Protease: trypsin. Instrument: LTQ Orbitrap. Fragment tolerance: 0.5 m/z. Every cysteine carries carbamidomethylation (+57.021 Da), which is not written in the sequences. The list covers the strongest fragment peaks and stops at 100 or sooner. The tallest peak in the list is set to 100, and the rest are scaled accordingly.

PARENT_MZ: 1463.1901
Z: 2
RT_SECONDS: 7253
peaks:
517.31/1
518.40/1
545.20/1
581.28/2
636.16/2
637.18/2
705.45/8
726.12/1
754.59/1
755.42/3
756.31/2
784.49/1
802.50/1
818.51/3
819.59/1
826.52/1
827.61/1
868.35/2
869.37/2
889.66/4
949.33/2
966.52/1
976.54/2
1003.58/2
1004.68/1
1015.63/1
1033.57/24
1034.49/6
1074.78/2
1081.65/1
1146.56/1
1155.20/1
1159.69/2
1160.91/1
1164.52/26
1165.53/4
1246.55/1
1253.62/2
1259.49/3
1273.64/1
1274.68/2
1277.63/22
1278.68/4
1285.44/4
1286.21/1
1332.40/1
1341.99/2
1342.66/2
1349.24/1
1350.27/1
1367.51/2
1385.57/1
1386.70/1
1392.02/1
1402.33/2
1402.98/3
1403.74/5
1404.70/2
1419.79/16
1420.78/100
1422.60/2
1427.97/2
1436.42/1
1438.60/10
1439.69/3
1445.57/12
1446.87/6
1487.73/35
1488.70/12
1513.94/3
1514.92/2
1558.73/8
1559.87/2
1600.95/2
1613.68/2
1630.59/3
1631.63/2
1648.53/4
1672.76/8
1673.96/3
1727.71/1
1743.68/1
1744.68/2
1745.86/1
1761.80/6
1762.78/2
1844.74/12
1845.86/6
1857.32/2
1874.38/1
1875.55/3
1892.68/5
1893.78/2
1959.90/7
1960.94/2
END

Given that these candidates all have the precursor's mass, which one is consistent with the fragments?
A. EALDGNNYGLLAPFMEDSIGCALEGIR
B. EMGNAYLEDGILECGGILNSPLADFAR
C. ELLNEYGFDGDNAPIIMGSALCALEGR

Choice C, ELLNEYGFDGDNAPIIMGSALCALEGR. The matched b and y ions number 3 for A, 2 for B and 23 for C.

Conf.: 99%
Annotated peaks:
b13-H2O 1420.78
y14 1487.73
y11 1164.52
y10 1033.57
y12 1277.63
y18 1844.74
y14 13C 1488.70
b13 1438.60
y16 1672.76
y6 705.45
y15 1558.73
y19 1959.90
y10 13C 1034.49
b16 1761.80
y18 13C 1845.86
b17 1892.68
y11 13C 1165.53
b15 1648.53
y8 889.66
y12 13C 1278.68
y7 818.51
y12-H2O 1259.49
b15-H2O 1630.59
b13 13C 1439.69
b16-NH3 1744.68
y15 13C 1559.87
y19 13C 1960.94
b11 1253.62
b16 13C 1762.78
b17 13C 1893.78
b12 1367.51
b16-NH3 13C 1745.86
y7 13C 819.59